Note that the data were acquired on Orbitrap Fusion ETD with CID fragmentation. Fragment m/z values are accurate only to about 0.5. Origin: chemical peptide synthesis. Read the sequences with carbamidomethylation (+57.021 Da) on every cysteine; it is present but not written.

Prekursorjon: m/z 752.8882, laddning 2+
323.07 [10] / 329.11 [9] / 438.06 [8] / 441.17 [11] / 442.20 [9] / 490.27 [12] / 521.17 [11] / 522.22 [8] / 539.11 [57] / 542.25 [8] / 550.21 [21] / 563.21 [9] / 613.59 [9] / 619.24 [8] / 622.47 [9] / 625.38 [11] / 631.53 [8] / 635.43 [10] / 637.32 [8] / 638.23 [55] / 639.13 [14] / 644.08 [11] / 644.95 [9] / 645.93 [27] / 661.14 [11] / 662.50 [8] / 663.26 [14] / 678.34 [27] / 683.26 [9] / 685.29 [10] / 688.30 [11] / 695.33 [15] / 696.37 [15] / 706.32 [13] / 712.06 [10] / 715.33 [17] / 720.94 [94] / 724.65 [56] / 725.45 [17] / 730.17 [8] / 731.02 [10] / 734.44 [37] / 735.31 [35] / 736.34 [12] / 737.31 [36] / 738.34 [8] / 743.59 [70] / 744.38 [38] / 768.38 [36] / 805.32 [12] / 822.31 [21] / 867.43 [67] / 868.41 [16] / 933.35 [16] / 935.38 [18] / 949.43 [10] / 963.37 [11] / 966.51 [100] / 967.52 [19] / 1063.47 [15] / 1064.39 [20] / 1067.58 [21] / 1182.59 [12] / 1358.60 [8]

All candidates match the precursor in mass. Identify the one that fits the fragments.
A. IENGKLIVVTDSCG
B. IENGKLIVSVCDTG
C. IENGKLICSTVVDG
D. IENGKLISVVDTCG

Chosen: A (IENGKLIVVTDSCG).

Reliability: very strong
Annotation: 323.07 (y3) | 329.11 (a3) | 438.06 (y4) | 539.11 (y5) | 542.25 (b5) | 635.43 (b12++) | 637.32 (b6-H2O) | 638.23 (y6) | 639.13 (y6 iso1) | 696.37 (y13++) | 737.31 (y7) | 738.34 (y7 iso1) | 743.59 (precursor-H2O++) | 768.38 (b7) | 867.43 (b8) | 868.41 (b8 iso1) | 949.43 (b9-NH3) | 963.37 (y9) | 966.51 (b9) | 967.52 (b9 iso1) | 1067.58 (b10) | 1182.59 (b11)